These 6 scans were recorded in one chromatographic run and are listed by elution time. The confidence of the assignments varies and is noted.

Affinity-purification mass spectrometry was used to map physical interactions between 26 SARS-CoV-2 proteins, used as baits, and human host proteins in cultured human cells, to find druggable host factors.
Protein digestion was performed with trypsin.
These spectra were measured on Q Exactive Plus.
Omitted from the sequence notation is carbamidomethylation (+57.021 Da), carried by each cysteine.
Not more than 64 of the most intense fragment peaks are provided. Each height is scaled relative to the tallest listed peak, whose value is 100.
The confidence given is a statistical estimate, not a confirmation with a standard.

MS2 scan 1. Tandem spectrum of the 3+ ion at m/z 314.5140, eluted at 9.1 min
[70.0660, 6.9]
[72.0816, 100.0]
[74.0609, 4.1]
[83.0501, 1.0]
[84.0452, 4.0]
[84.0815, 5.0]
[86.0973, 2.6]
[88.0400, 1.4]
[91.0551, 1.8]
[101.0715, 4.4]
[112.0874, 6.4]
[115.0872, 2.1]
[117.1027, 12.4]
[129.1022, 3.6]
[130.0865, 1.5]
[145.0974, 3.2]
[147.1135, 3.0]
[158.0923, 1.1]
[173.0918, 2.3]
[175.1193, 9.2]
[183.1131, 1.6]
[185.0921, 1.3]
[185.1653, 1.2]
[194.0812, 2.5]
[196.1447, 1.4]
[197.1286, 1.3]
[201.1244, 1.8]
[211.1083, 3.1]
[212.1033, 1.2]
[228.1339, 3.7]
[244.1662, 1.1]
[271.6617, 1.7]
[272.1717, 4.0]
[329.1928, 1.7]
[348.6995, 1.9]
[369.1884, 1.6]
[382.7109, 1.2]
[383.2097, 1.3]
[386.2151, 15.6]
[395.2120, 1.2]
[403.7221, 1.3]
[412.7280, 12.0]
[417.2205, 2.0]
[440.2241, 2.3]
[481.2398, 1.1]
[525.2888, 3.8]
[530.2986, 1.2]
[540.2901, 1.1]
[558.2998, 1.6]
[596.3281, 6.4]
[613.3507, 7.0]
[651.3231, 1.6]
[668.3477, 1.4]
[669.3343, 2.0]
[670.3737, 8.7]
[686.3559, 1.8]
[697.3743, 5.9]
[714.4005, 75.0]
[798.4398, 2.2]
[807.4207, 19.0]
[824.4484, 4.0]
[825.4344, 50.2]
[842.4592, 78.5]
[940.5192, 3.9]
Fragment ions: 72.0816 Imm-V, 842.4592 y(7), 714.4005 y(6), 825.4344 y(7)-NH3, 386.2151 y(3), 412.7280 y(7)-H2O++, 175.1193 y(1), 613.3507 y(5), 70.0660 Imm-P, 596.3281 y(5)-NH3, 112.0874 Imm-R-NH3, 697.3743 y(6)-NH3, 101.0715 Imm-Q, 74.0609 Imm-T, 824.4484 y(7)-H2O, 84.0452 Imm-Q-NH3, 525.2888 y(4)-NH3, 228.1339 b(2), 145.0974 int(TA-CO), 211.1083 b(2)-NH3, 173.0918 int(TA), 348.6995 y(6)-H2O++, 271.6617 y(4)++, 329.1928 int(TAR), 369.1884 y(3)-NH3, 212.1033 int(PN), 158.0923 y(1)-NH3
Ranking:
1. VQTARPNR, firm
Calculated monoisotopic mass: 940.5203 Da | Observed mass: 940.520 Da | Residues whose order the peaks leave open: P6-N7

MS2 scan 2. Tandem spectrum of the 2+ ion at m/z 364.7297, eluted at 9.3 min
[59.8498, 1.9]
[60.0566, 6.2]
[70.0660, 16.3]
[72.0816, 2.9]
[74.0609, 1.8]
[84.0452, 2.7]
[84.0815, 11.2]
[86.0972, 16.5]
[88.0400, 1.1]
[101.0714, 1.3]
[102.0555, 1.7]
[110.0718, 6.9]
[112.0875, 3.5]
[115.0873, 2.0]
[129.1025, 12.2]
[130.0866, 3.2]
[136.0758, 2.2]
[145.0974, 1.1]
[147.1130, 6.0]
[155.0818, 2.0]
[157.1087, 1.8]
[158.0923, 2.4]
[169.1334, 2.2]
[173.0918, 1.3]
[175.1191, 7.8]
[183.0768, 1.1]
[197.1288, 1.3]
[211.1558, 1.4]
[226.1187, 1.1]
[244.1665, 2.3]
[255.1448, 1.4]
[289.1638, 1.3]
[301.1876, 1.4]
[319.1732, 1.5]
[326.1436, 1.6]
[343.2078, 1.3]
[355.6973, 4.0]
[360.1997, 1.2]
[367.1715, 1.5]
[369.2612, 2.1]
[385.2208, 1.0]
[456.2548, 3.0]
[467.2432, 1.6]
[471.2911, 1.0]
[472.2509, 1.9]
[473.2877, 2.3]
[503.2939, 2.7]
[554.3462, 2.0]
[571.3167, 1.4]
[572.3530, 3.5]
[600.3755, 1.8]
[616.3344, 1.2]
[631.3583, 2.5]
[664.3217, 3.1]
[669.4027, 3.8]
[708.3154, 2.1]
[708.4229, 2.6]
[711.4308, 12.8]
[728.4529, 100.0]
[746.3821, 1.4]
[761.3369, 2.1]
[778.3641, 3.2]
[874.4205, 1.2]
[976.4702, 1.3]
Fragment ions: 728.4529 precursor, 86.0972 Imm-L/I, 175.1191 y(1), 572.3530 y(6), 112.0875 Imm-R-NH3, 456.2548 y(5)-NH3, 72.0816 Imm-V, 158.0923 y(1)-NH3, 473.2877 y(5), 369.2612 b(3), 554.3462 b(6), 157.1087 y(1)-H2O, 289.1638 y(3), 360.1997 y(4)
Ranking:
1. RVLAGGR, good
2. VRLAGGR, speculative
Calculated monoisotopic mass: 727.4453 Da | Observed mass: 727.445 Da | Residues whose order the peaks leave open: none

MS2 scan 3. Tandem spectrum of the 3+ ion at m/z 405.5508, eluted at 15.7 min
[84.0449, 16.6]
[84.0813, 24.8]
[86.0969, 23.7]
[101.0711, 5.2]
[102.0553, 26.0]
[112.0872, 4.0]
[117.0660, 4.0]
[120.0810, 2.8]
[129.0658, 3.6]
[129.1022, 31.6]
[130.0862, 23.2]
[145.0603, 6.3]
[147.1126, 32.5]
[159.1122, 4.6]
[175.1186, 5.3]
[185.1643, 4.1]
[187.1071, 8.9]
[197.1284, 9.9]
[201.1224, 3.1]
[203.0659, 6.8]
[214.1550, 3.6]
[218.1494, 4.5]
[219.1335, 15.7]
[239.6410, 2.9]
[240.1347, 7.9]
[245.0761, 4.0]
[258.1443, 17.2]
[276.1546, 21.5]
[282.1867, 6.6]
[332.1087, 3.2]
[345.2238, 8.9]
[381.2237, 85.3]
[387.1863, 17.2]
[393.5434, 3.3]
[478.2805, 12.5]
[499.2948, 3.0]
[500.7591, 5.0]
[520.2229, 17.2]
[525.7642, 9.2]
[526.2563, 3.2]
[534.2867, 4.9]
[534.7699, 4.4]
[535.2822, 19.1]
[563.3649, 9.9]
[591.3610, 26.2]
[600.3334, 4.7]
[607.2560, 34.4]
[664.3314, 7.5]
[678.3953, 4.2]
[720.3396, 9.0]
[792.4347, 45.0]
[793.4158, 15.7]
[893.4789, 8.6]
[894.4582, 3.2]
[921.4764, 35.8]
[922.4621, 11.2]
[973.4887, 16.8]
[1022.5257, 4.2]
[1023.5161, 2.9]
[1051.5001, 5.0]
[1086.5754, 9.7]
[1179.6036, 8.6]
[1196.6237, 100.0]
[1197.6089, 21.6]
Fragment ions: 381.2237 b(3)-NH3, 792.4347 b(7)-H2O, 921.4764 b(8)-H2O, 607.2560 y(5), 147.1126 y(1), 129.1022 y(1)-H2O, 591.3610 b(5)-NH3, 102.0553 Imm-E, 84.0813 Imm-K-NH3, 86.0969 Imm-L/I, 130.0862 y(1)-NH3, 276.1546 y(2), 535.2822 y(9)-NH3++, 258.1443 y(2)-H2O, 387.1863 y(3)-H2O, 520.2229 y(4), 973.4887 y(8), 84.0449 Imm-E-H2O, 793.4158 b(7)-NH3, 478.2805 b(4)-NH3, 922.4621 b(8)-NH3, 1086.5754 y(9), 525.7642 b(9)-H2O++, 720.3396 y(6), 203.0659 int(SD), 101.0711 a(1), 1051.5001 b(9)-NH3, 534.7699 b(9)++, 678.3953 b(6)-NH3, 245.0761 int(DE), 112.0872 Imm-R-NH3, 214.1550 a(2), 332.1087 int(SDE), 526.2563 b(9)-NH3++, 201.1224 int(LS), 239.6410 b(4)-NH3++
Ranking:
1. QIRPLSDEEK, firm
Calculated monoisotopic mass: 1213.6303 Da | Observed mass: 1213.631 Da | Residues whose order the peaks leave open: R3-P4, D7-E8

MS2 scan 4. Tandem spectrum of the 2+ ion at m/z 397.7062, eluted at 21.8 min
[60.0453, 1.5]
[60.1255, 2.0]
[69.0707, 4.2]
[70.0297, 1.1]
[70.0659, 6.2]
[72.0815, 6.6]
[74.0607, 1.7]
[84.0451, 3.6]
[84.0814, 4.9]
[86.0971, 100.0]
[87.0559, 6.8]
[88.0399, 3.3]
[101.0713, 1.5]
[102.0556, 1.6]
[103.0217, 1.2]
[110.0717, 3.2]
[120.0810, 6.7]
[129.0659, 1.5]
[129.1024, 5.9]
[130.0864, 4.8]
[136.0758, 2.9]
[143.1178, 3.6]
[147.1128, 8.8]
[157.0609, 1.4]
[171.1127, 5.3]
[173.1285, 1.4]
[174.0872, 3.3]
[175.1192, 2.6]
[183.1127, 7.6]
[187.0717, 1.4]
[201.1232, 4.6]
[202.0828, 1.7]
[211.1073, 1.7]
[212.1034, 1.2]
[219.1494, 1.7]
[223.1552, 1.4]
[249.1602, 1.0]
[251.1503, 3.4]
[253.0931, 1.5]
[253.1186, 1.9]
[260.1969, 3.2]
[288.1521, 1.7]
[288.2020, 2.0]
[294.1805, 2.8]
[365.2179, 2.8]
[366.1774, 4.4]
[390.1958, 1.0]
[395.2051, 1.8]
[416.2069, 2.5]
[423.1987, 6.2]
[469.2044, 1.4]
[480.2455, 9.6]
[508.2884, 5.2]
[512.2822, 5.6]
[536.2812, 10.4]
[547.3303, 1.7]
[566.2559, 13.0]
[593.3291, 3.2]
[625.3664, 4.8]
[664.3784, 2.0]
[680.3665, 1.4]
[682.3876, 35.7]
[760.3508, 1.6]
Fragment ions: 86.0971 Imm-L/I, 480.2455 y(4), 147.1128 y(1), 183.1127 int(SI-H2O), 87.0559 a(1), 120.0810 Imm-F, 129.1024 y(1)-H2O, 84.0814 Imm-K-NH3, 130.0864 y(1)-NH3, 201.1232 int(SI), 88.0399 Imm-D, 174.0872 a(2), 593.3291 y(5), 365.2179 y(3), 294.1805 y(2), 202.0828 b(2), 60.0453 Imm-S, 187.0717 int(DA), 173.1285 int(SI-CO), 680.3665 y(6)
Ranking:
1. NSIDAFK, firm
Calculated monoisotopic mass: 793.3970 Da | Observed mass: 793.398 Da | Residues whose order the peaks leave open: none

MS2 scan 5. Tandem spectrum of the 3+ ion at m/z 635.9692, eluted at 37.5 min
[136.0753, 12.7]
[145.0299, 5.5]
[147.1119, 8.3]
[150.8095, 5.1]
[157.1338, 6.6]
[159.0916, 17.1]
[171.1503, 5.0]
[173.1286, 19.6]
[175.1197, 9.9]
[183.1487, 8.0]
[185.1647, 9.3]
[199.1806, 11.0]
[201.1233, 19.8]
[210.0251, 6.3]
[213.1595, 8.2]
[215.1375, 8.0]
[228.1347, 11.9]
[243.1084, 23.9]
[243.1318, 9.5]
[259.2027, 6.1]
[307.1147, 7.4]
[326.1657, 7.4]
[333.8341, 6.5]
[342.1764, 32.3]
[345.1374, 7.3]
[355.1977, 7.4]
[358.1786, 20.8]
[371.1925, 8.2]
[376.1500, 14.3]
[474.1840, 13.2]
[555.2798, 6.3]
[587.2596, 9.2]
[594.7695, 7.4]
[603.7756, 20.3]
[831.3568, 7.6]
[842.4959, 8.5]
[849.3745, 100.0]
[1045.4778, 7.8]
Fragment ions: 849.3745 y(7), 358.1786 int(PLM[Oxidation]), 603.7756 y(10)++, 474.1840 b(4), 175.1197 y(1), 587.2596 b(5), 371.1925 int(QEI), 831.3568 y(7)-H2O, 594.7695 y(10)-H2O++, 345.1374 b(3)
Ranking:
1. SEQEIIPLM[Oxidation]PTEEMSR, tentative
2. SEQELIPIM[Oxidation]PTEEMSR, speculative
Observed mass: 1904.886 Da

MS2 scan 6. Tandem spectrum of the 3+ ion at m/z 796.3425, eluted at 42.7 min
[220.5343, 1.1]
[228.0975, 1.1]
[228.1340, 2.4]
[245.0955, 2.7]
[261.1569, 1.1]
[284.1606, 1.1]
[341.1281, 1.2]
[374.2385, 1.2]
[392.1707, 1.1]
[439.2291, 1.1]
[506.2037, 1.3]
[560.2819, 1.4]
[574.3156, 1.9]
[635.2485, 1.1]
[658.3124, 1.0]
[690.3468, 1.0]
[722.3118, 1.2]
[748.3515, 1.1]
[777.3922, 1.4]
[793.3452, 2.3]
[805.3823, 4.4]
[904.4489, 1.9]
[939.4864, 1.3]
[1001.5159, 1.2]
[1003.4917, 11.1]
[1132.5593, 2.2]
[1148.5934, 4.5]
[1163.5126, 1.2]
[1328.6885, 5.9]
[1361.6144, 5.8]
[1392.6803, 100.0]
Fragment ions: 1003.4917 y(9), 1361.6144 y(12), 793.3452 y(7), 939.4864 y(9)-CH4SO, 1163.5126 y(10), 722.3118 y(6), 658.3124 y(6)-CH4SO
Ranking:
1. ENSMACVSFPTCPLAM[Oxidation]AEAER, good
Calculated monoisotopic mass: 2386.0062 Da | Observed mass: 2386.006 Da | Residues whose order the peaks leave open: E1-F9, P10-T11, P13-L14, M16-R21